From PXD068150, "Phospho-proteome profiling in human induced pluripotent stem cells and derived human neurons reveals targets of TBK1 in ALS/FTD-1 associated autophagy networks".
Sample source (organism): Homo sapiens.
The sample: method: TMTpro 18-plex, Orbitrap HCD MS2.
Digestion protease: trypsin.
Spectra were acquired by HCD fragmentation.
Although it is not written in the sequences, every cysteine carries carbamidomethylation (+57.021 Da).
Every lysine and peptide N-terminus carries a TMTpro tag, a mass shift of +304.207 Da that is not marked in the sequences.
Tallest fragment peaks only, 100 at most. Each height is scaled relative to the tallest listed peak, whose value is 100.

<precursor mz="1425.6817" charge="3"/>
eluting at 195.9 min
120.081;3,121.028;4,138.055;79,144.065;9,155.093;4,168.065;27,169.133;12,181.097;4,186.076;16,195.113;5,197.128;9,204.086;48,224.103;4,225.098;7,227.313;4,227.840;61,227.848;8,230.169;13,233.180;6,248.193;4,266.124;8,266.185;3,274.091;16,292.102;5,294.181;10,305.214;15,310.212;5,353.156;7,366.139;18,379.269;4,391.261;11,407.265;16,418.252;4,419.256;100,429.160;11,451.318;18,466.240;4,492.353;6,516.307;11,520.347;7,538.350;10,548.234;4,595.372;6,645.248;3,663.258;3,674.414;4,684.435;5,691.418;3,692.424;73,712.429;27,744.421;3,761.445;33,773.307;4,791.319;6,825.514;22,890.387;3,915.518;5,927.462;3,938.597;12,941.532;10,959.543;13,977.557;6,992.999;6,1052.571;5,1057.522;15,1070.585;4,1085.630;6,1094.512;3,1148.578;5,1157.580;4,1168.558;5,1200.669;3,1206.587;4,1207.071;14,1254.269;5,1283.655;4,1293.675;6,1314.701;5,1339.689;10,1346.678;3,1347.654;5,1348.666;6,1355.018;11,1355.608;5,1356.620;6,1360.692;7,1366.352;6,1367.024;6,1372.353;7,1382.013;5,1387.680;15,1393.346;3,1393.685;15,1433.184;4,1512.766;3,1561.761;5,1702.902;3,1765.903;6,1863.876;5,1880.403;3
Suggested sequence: NPPVLIM(ox)NDS(ph)EGPVPSEDFSGAVLSHQPTS(ph)PGSK
Estimated probability: 85%
Elemental formula: C167[13C]14H288N42[15N]4O66P2S
Monoisotopic mass: 4274.0141 Da
Mass error: +2.1 ppm
Intensity explained: 44%
Backbone bonds with an ion: 13 of 33
Organism: Homo sapiens
Observed mass: 4274.023 Da
Matched peaks: y1 at 451.318; y2 at 538.350; y3 at 595.372; y4 at 692.424; y7 at 1057.522; b1 at 419.256; b2 at 516.307; b4 at 712.429; b5 at 825.514; b6 at 938.597; b7 at 1085.630; b9 at 1314.701; b14 at 1863.876; y4-H2O at 674.414; y5-H3PO4 at 761.445; y7-H3PO4 at 959.543; y8-NH3 at 1168.558; y20-H3PO4^2 at 1157.580; y24-H3PO4^2 at 1348.666; b11-H3PO4 at 1512.766; b14-H3PO4 at 1765.903; a1 at 391.261; a4 at 684.435; internal-PPV at 294.181; internal-PVL at 310.212; internal-SHQ at 353.156; internal-PPVL at 407.265; internal-PSED at 429.160; internal-LSHQ at 466.240; internal-PPVLI at 520.347; internal-PSEDFS at 663.258; imm. F at 120.081; tag ion at 305.214